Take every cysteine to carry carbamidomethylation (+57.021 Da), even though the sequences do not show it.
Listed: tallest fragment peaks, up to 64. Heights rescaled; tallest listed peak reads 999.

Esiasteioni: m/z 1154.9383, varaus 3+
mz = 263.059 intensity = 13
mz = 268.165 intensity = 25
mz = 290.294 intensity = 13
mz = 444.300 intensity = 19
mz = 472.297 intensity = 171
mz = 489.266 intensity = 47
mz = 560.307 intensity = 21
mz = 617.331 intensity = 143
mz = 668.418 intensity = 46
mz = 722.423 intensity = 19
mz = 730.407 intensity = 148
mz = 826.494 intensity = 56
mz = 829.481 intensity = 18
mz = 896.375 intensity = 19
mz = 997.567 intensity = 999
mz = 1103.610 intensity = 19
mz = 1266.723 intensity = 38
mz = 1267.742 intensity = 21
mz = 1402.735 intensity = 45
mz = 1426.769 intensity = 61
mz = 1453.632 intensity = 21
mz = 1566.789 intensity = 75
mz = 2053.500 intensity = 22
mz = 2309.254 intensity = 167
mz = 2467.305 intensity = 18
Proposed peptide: KMVIPVSAYLDGQYGVSDLCIGVPAVIGAGGVEK, high, 90%
Molecular formula: C155H252N38O47S2 | Theoretical neutral mass: 3461.7938 Da | Mass error: -0.2 ppm | Bond coverage: 12 of 33 | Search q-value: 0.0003 | From protein: Malate dehydrogenase (mdh, A0A060HG74) | Residues: 241-274 | Order taken from the database: K1-I4, P5-V6, S7-A8, Y9-Q13, Y14-L19, I21-V23, P24-A25, G30-K34
Explained peaks:
mz = 263.059 intensity = 13 id = unassigned
mz = 268.165 intensity = 25 id = int VPA
mz = 290.294 intensity = 13 id = unassigned
mz = 444.300 intensity = 19 id = a4
mz = 472.297 intensity = 171 id = b4
mz = 489.266 intensity = 47 id = y5
mz = 560.307 intensity = 21 id = y6
mz = 617.331 intensity = 143 id = y7
mz = 668.418 intensity = 46 id = b6
mz = 722.423 intensity = 19 id = unassigned
mz = 730.407 intensity = 148 id = y8
mz = 826.494 intensity = 56 id = b8
mz = 829.481 intensity = 18 id = y9
mz = 896.375 intensity = 19 id = unassigned
mz = 997.567 intensity = 999 id = y11
mz = 1103.610 intensity = 19 id = unassigned
mz = 1266.723 intensity = 38 id = y14
mz = 1267.742 intensity = 21 id = unassigned
mz = 1402.735 intensity = 45 id = b13
mz = 1426.769 intensity = 61 id = y15
mz = 1453.632 intensity = 21 id = unassigned
mz = 1566.789 intensity = 75 id = unassigned
mz = 2053.500 intensity = 22 id = unassigned
mz = 2309.254 intensity = 167 id = unassigned
mz = 2467.305 intensity = 18 id = unassigned

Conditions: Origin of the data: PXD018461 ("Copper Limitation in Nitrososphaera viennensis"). The sample was obtained from Nitrososphaera viennensis EN76. Sample conditions: strain: EN76; material: cells; treatment: copper limitation (TETA chelator); time: 13 days; extract: TRIzol protein extract. Protease for the digest: trypsin. MS instrument: Q Exactive Plus. Fragments with a clear isotope pattern were recalculated as singly charged ions.